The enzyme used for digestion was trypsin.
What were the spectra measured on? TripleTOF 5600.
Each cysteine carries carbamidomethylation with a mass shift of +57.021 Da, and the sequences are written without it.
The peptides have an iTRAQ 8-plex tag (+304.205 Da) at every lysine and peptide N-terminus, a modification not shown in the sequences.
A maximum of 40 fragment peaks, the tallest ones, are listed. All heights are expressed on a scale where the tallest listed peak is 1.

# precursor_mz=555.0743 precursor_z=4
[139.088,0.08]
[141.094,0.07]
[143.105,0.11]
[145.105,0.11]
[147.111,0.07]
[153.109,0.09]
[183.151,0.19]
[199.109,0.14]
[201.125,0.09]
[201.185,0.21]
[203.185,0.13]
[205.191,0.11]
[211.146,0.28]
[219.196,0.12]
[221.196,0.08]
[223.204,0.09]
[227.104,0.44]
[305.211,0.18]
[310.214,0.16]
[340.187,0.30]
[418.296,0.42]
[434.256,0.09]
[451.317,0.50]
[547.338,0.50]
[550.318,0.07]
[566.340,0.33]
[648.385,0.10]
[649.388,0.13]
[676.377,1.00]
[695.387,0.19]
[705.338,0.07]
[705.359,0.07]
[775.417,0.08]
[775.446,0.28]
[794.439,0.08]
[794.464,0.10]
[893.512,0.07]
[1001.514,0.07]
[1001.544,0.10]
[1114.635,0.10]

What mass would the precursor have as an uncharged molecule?
It comes to 2216.268 Da, via (m/z − 1.00728) × 4.

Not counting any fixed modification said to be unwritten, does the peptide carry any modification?
No, nothing to report.

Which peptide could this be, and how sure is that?
IEEVPELPLVVEDK 99%

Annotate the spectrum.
[(451.317, "y1"), (566.340, "y2"), (695.387, "y3"), (794.464, "y4"), (893.512, "y5"), (418.296, "b1"), (547.338, "b2"), (676.377, "b3"), (775.446, "b4"), (1001.544, "b6"), (1114.635, "b7"), (648.385, "a3"), (199.109, "internal PE-CO"), (227.104, "internal PE"), (310.214, "internal PLV"), (340.187, "internal PEL"), (649.388, "internal PELPLV"), (305.211, "intact tag")]

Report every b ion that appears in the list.
b1, b2, b3, b4, b6 and b7.

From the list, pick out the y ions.
y1, y2, y3, y4 and y5.

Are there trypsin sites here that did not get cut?
No missed cleavages.

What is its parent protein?
Large ribosomal subunit protein uL4 (RPL4, A0ABI7XSW3), residues 167 to 180.